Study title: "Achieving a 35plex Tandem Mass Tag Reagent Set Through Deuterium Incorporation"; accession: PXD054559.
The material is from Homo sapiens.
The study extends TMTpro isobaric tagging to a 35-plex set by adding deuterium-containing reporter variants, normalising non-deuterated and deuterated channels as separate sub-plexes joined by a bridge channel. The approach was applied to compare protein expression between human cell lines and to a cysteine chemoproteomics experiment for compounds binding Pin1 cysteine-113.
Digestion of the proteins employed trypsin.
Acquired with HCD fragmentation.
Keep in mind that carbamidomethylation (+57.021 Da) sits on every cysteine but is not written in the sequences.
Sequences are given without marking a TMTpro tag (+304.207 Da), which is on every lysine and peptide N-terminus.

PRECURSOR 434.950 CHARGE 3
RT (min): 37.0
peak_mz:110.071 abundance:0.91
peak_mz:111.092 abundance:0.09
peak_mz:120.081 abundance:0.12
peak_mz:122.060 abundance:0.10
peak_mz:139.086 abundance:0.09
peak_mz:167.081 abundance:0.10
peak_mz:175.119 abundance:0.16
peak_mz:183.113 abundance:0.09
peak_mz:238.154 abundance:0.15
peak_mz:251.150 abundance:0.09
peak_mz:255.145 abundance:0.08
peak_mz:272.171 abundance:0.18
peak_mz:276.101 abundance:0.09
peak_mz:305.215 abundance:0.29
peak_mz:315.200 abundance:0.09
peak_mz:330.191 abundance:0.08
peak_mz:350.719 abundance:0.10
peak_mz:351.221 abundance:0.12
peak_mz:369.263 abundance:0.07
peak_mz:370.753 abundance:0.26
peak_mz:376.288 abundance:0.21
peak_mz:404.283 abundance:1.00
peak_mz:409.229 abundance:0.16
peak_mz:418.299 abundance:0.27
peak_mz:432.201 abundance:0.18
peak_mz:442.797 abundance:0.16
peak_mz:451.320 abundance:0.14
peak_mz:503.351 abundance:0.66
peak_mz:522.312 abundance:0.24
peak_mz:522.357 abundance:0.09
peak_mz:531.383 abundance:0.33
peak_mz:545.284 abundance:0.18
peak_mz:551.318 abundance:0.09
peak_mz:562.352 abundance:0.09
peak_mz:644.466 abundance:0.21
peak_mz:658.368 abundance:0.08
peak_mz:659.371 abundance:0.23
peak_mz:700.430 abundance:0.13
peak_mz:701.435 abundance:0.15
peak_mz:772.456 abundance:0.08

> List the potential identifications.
{"LLIHLHPR": 0.99}

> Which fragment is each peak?
110.07 = Imm-H; 175.12 = y1; 255.15 = y2-NH3; 272.17 = y2; 305.22 = intact tag; 330.19 = y5²⁺; 409.23 = y3; 418.30 = b1; 522.31 = y4; 531.38 = b2; 644.47 = b3; 659.37 = y5; 772.46 = y6

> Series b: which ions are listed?
b1, b2 and b3.

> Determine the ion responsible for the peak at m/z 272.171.
The ion y2 accounts for m/z 272.171: the last 2 residues (PR), charge 1+.

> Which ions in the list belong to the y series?
y1, y2, y3, y4, y5 and y6.

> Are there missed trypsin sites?
Zero.